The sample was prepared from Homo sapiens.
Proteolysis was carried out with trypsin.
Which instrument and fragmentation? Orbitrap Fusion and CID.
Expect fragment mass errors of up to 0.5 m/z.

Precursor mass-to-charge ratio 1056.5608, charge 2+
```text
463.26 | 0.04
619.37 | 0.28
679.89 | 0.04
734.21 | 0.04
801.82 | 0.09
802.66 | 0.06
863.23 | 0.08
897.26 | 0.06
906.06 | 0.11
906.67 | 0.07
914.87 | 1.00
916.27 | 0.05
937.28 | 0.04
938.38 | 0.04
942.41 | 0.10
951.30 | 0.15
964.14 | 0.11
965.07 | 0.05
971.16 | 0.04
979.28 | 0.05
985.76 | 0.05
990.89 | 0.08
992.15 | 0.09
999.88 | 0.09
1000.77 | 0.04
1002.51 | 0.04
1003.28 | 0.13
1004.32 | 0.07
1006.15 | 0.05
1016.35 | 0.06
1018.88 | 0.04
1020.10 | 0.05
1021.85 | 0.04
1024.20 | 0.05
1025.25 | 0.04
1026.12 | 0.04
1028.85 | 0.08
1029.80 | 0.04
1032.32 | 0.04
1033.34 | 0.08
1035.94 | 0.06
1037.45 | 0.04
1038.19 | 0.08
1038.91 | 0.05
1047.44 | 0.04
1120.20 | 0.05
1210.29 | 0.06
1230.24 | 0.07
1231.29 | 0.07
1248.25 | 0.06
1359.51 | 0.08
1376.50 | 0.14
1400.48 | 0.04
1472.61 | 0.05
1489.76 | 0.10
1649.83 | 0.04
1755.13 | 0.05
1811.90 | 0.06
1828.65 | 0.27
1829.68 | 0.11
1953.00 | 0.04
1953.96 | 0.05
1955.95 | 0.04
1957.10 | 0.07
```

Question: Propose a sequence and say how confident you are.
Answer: (ac)-AAVPELLQQQEEDRSK(tmt)
Confidence: confident

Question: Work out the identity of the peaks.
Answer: y13++ at 914.87 | y3 at 619.37 | y13 at 1828.65 | y9 at 1376.50 | y13-H2O++ at 906.06 | y13 isotope at 1829.68 | y14++ or a9 at 964.14 | y10 at 1489.76 | y15++ at 999.88 | y11++ at 801.82 | y6 or b9 at 992.15 | y5 at 863.23 | y9-NH3 at 1359.51 | y10-NH3 at 1472.61 | p-H2O++ at 1047.44 | y4 at 734.21 | y2 at 463.26

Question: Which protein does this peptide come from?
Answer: Sorting nexin-5 (SNX5, Q9Y5X3), residues 2 to 17.

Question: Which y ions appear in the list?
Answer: y2, y3, y4, y5, y9, y10, y11, y13 and y15.